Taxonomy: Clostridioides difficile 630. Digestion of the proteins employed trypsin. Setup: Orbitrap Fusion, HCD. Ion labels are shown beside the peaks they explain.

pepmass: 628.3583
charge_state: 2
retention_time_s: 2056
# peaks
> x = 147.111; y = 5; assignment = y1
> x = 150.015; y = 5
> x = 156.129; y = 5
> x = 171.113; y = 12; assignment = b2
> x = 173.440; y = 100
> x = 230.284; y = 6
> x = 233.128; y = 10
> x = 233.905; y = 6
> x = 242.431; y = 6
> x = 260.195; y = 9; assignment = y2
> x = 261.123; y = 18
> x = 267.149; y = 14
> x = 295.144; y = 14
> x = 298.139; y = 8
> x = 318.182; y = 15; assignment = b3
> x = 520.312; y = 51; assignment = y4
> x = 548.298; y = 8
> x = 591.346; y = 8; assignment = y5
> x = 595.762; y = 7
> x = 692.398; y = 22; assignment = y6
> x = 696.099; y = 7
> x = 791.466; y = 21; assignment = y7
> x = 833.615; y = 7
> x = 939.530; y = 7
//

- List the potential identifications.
  AVFFVTAPYIK
Reliability: almost certain, 99%

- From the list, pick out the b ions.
  b2 and b3.

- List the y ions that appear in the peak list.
  y1, y2, y4, y5, y6 and y7.

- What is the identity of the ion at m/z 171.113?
  It is b2 at m/z 171.113: the first 2 residues (AV), charge 1+.